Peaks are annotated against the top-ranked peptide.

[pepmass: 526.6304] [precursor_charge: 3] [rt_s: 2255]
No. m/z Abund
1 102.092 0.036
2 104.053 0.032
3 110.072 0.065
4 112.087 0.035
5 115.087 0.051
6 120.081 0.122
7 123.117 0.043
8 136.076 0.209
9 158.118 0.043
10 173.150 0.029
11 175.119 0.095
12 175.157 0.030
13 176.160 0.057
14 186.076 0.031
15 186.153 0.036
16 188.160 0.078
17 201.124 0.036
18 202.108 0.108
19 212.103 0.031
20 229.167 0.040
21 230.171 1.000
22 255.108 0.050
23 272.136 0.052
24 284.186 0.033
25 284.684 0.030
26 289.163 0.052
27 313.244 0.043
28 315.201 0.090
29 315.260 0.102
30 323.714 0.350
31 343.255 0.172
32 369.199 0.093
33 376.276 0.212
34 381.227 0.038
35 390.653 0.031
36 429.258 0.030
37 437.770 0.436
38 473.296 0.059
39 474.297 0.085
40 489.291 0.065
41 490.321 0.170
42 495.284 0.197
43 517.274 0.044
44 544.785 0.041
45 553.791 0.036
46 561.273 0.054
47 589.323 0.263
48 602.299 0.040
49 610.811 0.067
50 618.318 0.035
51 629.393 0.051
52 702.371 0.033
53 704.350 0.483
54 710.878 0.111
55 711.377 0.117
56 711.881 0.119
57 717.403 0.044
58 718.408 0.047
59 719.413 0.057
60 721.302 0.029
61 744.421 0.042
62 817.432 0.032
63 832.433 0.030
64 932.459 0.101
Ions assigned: 376.276 y1, 490.321 y2, 323.714 y3 2+, 381.227 y4 2+, 437.770 y5 2+, 495.284 y6 2+, 618.318 y8 2+, 343.255 b1, 474.297 b2, 589.323 b3, 704.350 b4, 817.432 b5, 932.459 b6, 544.785 b7 2+, 473.296 y2-NH3, 629.393 y3-NH3, 315.201 y3-NH3 2+, 744.421 y4-NH3, 429.258 y5-NH3 2+, 315.260 a1, 272.136 int DR, 104.053 Imm-M, 112.087 Imm-R-NH3, 230.171 intact tag
Ranked matches:
1. [+229.1629]-LMDDLDRNK[+229.1629] - 99%
Modified residues: a TMT 6/10/11-plex tag on the N-terminus and a TMT 6/10/11-plex tag on K9 | Chemical formula: C61[13C]8H118N16[15N]2O21S | Precursor error: +2.8 ppm | Matched intensity: 63% | Bonds covered: 8 of 8 | Protein match: Protein S100-A6 (S100a6, P14069) | Organism: Mus musculus | Precursor neutral mass: 1576.869 Da | Stretches of unproven order: none

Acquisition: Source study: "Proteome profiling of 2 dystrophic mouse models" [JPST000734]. This one is from Mus musculus. Recorded for this sample: strain: C57BL/6 background; material: tibialis anterior muscle; health: mixed: healthy and Duchenne muscular dystrophy models; multiplexed genotypes: wild type, mdx, mdx52 (3 mice each); fraction: IEF fraction 43. The protein sample was treated with trypsin for digestion. The spectra come from Q Exactive, and fragmentation was by HCD.